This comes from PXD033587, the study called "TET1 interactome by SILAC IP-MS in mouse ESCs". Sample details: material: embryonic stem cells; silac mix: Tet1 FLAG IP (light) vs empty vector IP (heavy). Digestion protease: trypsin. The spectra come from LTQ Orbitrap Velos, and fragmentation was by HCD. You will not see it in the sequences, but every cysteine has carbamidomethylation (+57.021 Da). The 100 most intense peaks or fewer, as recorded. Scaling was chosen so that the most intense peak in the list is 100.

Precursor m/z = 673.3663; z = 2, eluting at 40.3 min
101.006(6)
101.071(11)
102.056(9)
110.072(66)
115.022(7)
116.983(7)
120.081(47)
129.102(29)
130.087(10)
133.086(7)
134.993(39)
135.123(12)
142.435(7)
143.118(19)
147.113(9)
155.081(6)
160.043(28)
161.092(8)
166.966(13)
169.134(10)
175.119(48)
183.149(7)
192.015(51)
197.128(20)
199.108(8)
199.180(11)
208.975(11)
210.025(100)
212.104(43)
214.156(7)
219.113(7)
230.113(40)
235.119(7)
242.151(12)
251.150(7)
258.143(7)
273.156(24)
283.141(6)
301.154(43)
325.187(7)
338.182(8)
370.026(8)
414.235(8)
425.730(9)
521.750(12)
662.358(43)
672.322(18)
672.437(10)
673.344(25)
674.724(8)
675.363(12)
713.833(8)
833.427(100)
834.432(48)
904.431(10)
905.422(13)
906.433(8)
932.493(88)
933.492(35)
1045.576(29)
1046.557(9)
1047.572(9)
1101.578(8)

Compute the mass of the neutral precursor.
Computed: 1344.718 Da. Method: (m/z − 1.00728) × 2.

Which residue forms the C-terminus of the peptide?
R (arginine).

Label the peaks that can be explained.
175.119 y1+ +R; 338.182 y2+ +Y; 662.358 y5+ +PNL; 833.427 y7+ +GN; 932.493 y8+ +V; 1045.576 y9+ +I; 230.113 b3+ +ATG; 301.154 b4+ +A; 414.235 b5+ +I; 155.081 b2-H2O+; 212.104 b3-H2O+; 283.141 b4-H2O+; 273.156 a4+; 242.151 internal-GAI; 325.187 internal-PNL; 834.432 y7+ 13C; 933.492 y8+ 13C

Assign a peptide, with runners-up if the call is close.
ATGAIVGNPNLYR (confident)

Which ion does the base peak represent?
Peak at m/z 833.427, assigned y7+: the last 7 residues (GNPNLYR), charge 1+.

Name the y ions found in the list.
y1, y2, y5, y7, y8 and y9.